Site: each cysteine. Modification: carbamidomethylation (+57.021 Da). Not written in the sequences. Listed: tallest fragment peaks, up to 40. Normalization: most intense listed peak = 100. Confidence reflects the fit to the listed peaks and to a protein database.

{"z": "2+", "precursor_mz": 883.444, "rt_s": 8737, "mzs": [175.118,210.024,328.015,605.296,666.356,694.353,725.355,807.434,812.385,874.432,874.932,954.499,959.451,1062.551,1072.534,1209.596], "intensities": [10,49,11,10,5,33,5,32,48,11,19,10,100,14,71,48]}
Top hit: VSLEQHLFSSTAQYR
Estimated probability: 0.90
Formula: C78H120N22O25
Matched intensity: 84%
Bonds covered: 6 of 14
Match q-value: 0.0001
From protein: DUF945 domain-containing protein (PP_1230, Q88NH9)
Order not fixed by the main ion series: V1-Q5, S10-Y14
Ions assigned: y1 (175.118), y10++ (605.296), a6 (666.356), b6 (694.353), y6 (725.355), b7 (807.434), y7 (812.385), precursor-H2O++ (874.432), precursor-NH3++ (874.932), b8 (954.499), y8 (959.451), y9 (1072.534), y10 (1209.596)

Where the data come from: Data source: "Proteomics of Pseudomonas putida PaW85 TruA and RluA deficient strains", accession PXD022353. Sampled organism(s): Pseudomonas putida KT2440. Conditions of this sample: strain: PaW85 (KT2440 isogenic); material: whole cells; genotype: rluA deletion; medium: M9 glucose + casamino acids; time: mid-log phase. Digestion: trypsin. Measured on LTQ Orbitrap XL.